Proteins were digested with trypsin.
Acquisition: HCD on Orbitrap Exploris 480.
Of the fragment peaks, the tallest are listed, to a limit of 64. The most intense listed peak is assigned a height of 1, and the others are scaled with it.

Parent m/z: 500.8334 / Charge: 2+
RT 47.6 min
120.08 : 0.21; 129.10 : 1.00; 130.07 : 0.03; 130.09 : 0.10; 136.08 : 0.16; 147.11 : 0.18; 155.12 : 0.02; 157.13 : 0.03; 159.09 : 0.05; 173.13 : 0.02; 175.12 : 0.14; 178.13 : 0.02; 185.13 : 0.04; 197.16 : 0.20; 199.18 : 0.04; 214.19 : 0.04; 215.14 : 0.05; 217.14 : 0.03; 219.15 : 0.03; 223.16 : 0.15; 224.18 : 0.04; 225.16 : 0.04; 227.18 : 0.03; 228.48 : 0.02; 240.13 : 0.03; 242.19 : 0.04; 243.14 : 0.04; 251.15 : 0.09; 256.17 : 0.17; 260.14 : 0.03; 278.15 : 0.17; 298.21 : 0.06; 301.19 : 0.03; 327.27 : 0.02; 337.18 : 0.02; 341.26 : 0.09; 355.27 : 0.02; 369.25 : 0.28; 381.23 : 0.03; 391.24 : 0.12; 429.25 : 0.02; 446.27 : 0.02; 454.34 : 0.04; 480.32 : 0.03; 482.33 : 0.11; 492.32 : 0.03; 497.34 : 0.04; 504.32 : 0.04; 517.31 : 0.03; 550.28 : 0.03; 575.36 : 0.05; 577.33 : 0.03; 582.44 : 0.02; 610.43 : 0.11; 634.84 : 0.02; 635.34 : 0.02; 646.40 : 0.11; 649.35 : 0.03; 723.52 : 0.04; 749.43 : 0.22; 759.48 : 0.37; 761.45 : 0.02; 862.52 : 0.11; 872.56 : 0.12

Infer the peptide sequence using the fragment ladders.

The precursor m/z of 500.8334 at charge 2+ translates to a neutral mass of 999.652 Da.

Start at 19.018 (water plus a proton) and follow the y series from the C-terminus:
y1 147.11: +128.09 = K
y2 278.15: +131.04 = M
y3 391.24: +113.09 = L/I
y4 504.32: +113.08 = L/I
y5 575.36: +71.04 = A
y6 646.40: +71.04 = A
y7 759.48: +113.08 = L/I
y8 872.56: +113.08 = L/I
Last y ion to MH+: 128.10 = K

The b ions, taken from the N-terminus, build up from a proton (1.007):
b2 242.19: +241.18 = a gap that may be K + L/I (this step gives no order)
b3 355.27: +113.08 = L/I
b5 497.34: +142.07 = a gap consistent with A + A
b6 610.43: +113.09 = L/I
b7 723.52: +113.09 = L/I
From: last b ion; to: whole peptide (MH+ - H2O); difference: 259.13 = a gap that may be C + R, or K + M (this step gives no order)

We match the spectrum to KILAAIIMK, calculated mass 999.651 Da. The ladders do not distinguish L from I.

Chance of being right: 0.99
Ion assignments: y1-18 129.10, y1-17 130.09, y1 147.11, a2 214.19, b2-18 224.18, b2-17 225.16, b2 242.19, int LAA 256.17, y2-18 260.14, y2 278.15, int ILA 298.21, a3 327.27, b3 355.27, int ILAA 369.25, y3 391.24, b5-17 480.32, precursor-17^2+ 492.32, b5 497.34, y4 504.32, y5 575.36, a6 582.44, b6 610.43, y6 646.40, b7 723.52, y7 759.48, y8 872.56